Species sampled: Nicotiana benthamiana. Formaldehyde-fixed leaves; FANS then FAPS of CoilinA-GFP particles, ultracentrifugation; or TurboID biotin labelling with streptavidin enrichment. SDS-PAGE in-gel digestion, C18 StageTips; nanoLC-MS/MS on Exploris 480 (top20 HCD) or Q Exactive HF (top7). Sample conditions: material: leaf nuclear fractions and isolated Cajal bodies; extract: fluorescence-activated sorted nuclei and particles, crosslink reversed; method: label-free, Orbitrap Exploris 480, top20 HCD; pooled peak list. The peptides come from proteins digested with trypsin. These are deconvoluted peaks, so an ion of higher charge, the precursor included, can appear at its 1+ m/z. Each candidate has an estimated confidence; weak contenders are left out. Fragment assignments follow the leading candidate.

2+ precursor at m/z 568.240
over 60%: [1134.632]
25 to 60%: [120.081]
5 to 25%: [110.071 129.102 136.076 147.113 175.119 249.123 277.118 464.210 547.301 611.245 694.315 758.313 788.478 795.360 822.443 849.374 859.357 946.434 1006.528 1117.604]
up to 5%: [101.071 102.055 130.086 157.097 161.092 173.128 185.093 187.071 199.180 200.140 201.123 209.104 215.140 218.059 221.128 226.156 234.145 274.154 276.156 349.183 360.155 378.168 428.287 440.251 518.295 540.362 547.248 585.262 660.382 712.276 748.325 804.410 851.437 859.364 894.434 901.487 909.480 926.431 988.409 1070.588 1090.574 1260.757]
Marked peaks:
* 175.119 = y1 +R
* 349.183 = y3 +SS
* 464.210 = y4 +D
* 611.245 = y5 +M(+15.99)
* 758.313 = y6 +F
* 859.364 = y7 +T
* 988.409 = y8 +E
* 277.118 = b2 +FE
* 378.168 = b3 +T
* 547.248 = y5-64
* 694.315 = y6-64
* 795.360 = y7-64
* 360.155 = b3-18
* 249.123 = a2
* 102.055 = immonium E
* 120.081 = immonium F
Peptide candidates:
1) FETFM(+15.99)DSSR (0.99)
PTMs: oxidation on M5
Chemical formula: C48H70N12O18S
Calculated mass: 1134.4652 Da
Bond coverage: 7 of 8